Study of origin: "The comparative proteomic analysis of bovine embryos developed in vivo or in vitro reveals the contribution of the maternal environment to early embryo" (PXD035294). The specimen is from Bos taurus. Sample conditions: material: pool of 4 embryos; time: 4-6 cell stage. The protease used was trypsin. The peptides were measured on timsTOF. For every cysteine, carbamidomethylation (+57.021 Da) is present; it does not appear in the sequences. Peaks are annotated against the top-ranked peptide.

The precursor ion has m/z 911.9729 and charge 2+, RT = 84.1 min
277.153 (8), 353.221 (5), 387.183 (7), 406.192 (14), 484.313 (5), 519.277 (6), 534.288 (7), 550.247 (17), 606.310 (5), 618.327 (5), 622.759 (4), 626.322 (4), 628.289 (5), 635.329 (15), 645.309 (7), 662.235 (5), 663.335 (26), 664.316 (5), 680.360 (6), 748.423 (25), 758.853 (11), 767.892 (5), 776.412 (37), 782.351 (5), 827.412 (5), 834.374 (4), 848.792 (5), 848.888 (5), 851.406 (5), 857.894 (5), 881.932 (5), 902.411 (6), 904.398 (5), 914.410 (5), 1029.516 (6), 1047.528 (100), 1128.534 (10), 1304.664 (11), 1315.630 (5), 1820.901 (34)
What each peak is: y7 (851.406), y9 (1047.528), y12 (1304.664), b2 (277.153), b3 (406.192), b4 (519.277), b5 (606.310), b6 (663.335), b7 (776.412), y7-17 (834.374), y9-18 (1029.516), a7 (748.423), internal EISG (387.183)
Peptide candidates:
#1 LYEISGIPVEDIEFAK (highly likely, 90%)
Theoretical neutral mass: 1821.9400 Da
Precursor error: -4.8 ppm
Observed mass: 1821.931 Da
Order not fixed by the main ion series: L1-Y2, P8-V9, E10-K16